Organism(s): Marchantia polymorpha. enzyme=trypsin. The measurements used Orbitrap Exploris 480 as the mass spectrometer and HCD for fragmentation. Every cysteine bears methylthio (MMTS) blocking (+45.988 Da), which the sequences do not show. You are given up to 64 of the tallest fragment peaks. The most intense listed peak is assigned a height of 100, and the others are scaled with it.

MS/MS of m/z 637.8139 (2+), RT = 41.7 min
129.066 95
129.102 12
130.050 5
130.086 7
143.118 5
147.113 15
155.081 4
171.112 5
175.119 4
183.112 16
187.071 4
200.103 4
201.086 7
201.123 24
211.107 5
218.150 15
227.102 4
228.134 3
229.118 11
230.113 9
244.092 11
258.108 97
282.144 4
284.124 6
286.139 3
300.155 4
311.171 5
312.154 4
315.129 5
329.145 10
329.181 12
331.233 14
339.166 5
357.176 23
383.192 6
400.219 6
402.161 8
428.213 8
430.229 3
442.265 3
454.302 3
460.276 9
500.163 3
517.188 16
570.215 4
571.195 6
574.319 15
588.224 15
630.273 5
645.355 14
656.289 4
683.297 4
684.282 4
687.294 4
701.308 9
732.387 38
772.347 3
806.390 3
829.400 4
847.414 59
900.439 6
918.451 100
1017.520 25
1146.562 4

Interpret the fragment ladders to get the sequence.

The precursor at m/z 637.8139, charge 2+, has a neutral mass of 1273.613 Da.

y ladder from the C-terminus, baseline water + proton = 19.018:
y1 147.113: +128.095 = K
y2 218.150: +71.037 = A
y3 331.233: +113.083 = L/I
y4 460.276: +129.043 = E
y5 574.319: +114.043 = N
y6 645.355: +71.036 = A
y7 732.387: +87.032 = S
y8 847.414: +115.027 = D
y9 918.451: +71.037 = A
y10 1017.520: +99.069 = V
y11 1146.562: +129.042 = E
Mass difference, last y ion to MH+: 128.06 = a gap consistent with Q, or A + G

b ladder (N-terminus first), start = proton (1.007):
b? 129.066: +128.059 = a gap consistent with Q, or A + G
b? 258.108: +129.042 = E
b? 357.176: +99.068 = V
b? 428.213: +71.037 = A
b? 630.273: +202.060 = a gap consistent with A + M, or D + S
b? 701.308: +71.035 = A

Partial sequence: [128.059 Da]EVADSANELAK. L = Leu or Ile.

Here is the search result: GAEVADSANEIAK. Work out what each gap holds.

128.059 = GA (calculated 128.059)
The peptide's calculated mass is 1273.615 Da.

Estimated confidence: confident
Peak annotations:
mz,ion
147.113,y_1 +K
218.150,y_2 +A
331.233,y_3 +I
460.276,y_4 +E
574.319,y_5 +N
645.355,y_6 +A
732.387,y_7 +S
847.414,y_8 +D
918.451,y_9 +A
1017.520,y_10 +V
1146.562,y_11 +E
129.066,b_2 +GA
258.108,b_3 +E
357.176,b_4 +V
428.213,b_5 +A
630.273,b_7 +DS
701.308,b_8 +A
129.102,y_1-H2O
130.086,y_1-NH3
201.123,y_2-NH3
442.265,y_4-H2O
829.400,y_8-H2O
900.439,y_9-H2O
339.166,b_4-H2O
683.297,b_8-H2O
230.113,a_3
329.181,a_4
400.219,a_5
143.118,internal-VA-CO
171.112,internal-VA
187.071,internal-AD
201.086,internal-AE
211.107,internal-EV-H2O
229.118,internal-EV
244.092,internal-NE
282.144,internal-AEV-H2O
286.139,internal-VAD
300.155,internal-AEV
315.129,internal-ANE
402.161,internal-SANE